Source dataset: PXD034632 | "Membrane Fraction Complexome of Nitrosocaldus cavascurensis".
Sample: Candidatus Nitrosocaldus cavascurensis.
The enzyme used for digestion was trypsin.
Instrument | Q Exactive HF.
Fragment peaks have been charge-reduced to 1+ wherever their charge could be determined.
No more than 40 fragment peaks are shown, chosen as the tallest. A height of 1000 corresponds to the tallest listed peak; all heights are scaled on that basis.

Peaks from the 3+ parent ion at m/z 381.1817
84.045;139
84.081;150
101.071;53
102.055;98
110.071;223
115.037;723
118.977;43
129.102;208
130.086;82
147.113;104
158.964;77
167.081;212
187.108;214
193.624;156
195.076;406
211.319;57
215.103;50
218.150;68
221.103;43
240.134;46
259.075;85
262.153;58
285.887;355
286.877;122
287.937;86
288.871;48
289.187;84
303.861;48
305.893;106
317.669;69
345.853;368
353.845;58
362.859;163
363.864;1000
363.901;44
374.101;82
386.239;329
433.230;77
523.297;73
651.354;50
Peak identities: 147.113 y1+ +K | 218.150 y2+ +A | 289.187 y3+ +A | 386.239 y4+ +P | 193.624 y4++ | 523.297 y5+ +H | 262.153 y5++ | 651.354 y6+ +Q | 433.230 y8++ +DV | 129.102 y1-H2O+ | 130.086 y1-NH3+ | 317.669 y6-NH3++ | 259.075 b2-H2O+ | 374.101 b3-H2O+ | 102.055 a1+ | 240.134 int(PAA) | 84.045 Imm-E-H2O | 84.081 Imm-K-NH3 | 101.071 Imm-Q | 110.071 Imm-H
Putative IDs: {"EM[+15.9949]DVQHPAAK": 0.99}
Mods: oxidation on M2 | Molecular formula: C47H76N14O17S | Calculated mass: 1140.5234 Da | Source protein: Thermosome subunit (ths, A0A2K5ANY4) | Neutral mass: 1140.523 Da | Order not shown by the fragments: E1-M2, D3-V4